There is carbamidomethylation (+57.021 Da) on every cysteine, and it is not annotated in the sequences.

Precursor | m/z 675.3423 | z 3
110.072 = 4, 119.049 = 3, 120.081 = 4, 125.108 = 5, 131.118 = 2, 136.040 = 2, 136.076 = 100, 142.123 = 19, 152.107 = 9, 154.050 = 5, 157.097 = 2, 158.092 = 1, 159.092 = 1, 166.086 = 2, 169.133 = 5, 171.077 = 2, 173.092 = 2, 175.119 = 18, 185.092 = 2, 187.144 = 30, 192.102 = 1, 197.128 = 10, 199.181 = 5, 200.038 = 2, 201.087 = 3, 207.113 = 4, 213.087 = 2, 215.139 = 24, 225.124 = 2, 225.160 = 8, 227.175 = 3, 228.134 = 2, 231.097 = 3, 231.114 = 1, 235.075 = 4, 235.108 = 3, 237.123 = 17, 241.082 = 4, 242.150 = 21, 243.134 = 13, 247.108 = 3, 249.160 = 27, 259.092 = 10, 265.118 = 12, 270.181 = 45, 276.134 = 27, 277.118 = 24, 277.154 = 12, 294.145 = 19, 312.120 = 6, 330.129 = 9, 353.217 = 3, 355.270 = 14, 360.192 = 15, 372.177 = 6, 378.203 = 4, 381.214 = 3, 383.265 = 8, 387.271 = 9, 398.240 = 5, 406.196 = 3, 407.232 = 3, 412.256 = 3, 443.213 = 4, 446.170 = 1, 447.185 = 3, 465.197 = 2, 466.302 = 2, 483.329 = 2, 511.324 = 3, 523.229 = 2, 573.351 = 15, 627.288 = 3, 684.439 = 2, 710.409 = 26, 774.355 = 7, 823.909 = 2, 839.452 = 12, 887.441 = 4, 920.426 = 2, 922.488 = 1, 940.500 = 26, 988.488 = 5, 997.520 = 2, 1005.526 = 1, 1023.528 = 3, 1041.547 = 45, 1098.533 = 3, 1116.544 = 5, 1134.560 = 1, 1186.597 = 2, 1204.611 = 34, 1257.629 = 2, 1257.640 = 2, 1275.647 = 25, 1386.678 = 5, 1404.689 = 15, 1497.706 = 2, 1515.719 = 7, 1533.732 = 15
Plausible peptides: {"LTYLEEAYTTEHWLVR": 0.99}
Mods: none | Chemical formula: C94H138N22O28 | Calculated monoisotopic mass: 2023.0051 Da | Error: -0.0 ppm | Explained intensity: 66% | Measured neutral mass: 2023.005 Da | Residues the ladder does not order: L1-T2, L14-V15
Annotation:
- 175.119: y1+
- 387.271: y3+
- 573.351: y4+
- 710.409: y5+
- 839.452: y6+
- 940.500: y7+
- 1041.547: y8+
- 1204.611: y9+
- 1275.647: y10+
- 1404.689: y11+
- 1533.732: y12+
- 823.909: y13++
- 215.139: b2+
- 378.203: b3+
- 158.092: y1-NH3+
- 922.488: y7-H2O+
- 1023.528: y8-H2O+
- 1186.597: y9-H2O+
- 1257.640: y10-H2O+
- 1386.678: y11-H2O+
- 1515.719: y12-H2O+
- 197.128: b2-H2O+
- 360.192: b3-H2O+
- 187.144: a2+
- 173.092: int. EA-CO
- 201.087: int. EA
- 207.113: int. AY-CO
- 213.087: int. TE-H2O
- 225.124: int. LE-H2O
- 231.097: int. TE
- 235.108: int. AY
- 237.123: int. TY-CO
- 241.082: int. EE-H2O
- 243.134: int. LE
- 247.108: int. TY-H2O
- 249.160: int. YL-CO
- 259.092: int. EE
- 265.118: int. TY
- 277.154: int. YL
- 312.120: int. EEA-H2O
- 330.129: int. EEA
- 372.177: int. LEE
- 406.196: int. YLE
- 443.213: int. LEEA
- 465.197: int. EAYT
- 110.072: immonium H
- 136.076: immonium Y
- 159.092: immonium W

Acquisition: Organisms in this study: Spodoptera frugiperda and Trichoplusia ni. The sample: strain: Sf21; material: cells; extract: tryptic peptides, high pH reversed-phase prefractionated; method: MaxQuant Andromeda peak list, HCD FTMS. The peptides come from proteins digested with trypsin. The software merged each recognised isotope cluster into one peak at charge 1.